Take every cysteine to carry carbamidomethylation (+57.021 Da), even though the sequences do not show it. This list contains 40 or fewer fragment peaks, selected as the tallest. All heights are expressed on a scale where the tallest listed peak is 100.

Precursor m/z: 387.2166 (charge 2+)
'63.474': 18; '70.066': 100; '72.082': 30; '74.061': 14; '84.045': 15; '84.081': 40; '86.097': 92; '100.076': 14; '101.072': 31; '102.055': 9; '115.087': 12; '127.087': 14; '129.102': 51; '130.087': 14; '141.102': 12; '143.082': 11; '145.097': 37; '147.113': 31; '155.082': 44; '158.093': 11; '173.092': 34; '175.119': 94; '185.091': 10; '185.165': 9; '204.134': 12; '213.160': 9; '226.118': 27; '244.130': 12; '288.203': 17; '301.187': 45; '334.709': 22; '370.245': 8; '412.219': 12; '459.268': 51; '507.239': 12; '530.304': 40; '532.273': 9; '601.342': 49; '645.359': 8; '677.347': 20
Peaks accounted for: 175.12 = y_1+ +R; 288.20 = y_2+ +I; 459.27 = y_5+ +GGG; 530.30 = y_6+ +A; 601.34 = y_7+ +A; 173.09 = b_2+ +AT; 244.13 = b_3+ +A; 158.09 = y_1-NH3+; 155.08 = b_2-H2O+; 226.12 = b_3-H2O+; 145.10 = a_2+; 115.09 = AA-CO internal; 143.08 = AA internal; 74.06 = immonium T; 86.10 = immonium L/I
Match: ATAAGGGIR, confident
PTMs: none
Monoisotopic mass: 772.4192 Da
Precursor error: -0.7 ppm
Explained intensity: 50%
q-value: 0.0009
Residues the ladder does not order: A1-T2

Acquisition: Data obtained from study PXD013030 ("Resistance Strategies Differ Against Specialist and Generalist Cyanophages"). The sample was digested using trypsin. Fragmentation was carried out by HCD, with Q Exactive as the instrument.